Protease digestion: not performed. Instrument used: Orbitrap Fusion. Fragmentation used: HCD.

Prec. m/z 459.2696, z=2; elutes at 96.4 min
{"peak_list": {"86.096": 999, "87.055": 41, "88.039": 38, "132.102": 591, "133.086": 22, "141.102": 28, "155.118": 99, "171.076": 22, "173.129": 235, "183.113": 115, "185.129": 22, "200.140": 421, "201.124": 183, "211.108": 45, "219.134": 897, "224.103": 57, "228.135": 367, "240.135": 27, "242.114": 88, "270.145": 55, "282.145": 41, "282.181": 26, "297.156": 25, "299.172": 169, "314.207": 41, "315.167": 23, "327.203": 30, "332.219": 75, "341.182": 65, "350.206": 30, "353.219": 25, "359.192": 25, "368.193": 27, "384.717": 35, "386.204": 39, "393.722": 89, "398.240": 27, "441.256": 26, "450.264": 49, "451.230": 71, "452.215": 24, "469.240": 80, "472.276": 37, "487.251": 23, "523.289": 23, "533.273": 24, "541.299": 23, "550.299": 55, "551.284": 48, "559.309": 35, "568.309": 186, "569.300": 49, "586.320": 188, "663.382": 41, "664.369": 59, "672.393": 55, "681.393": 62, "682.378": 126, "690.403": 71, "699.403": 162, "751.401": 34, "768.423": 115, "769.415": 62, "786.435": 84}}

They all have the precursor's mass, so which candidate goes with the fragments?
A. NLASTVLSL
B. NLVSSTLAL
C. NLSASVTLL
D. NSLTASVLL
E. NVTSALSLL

A, NLASTVLSL.

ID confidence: 0.99
Matched peaks:
m/z 86.096: imm(L/I)
m/z 87.055: a1
m/z 132.102: y1
m/z 185.129: internal LA
m/z 200.140: a2
m/z 201.124: y2-18
m/z 211.108: b2-17
m/z 219.134: y2
m/z 228.135: b2
m/z 282.145: b3-17
m/z 299.172: b3
m/z 314.207: y3-18
m/z 332.219: y3
m/z 359.192: internal ASTV
m/z 368.193: b4-18
m/z 386.204: b4
m/z 450.264: p-18(2+)
m/z 469.240: b5-18
m/z 487.251: b5
m/z 568.309: b6-18
m/z 586.320: b6
m/z 672.393: y7-18
m/z 681.393: b7-18
m/z 682.378: b7-17
m/z 690.403: y7
m/z 699.403: b7
m/z 768.423: b8-18
m/z 769.415: b8-17
m/z 786.435: b8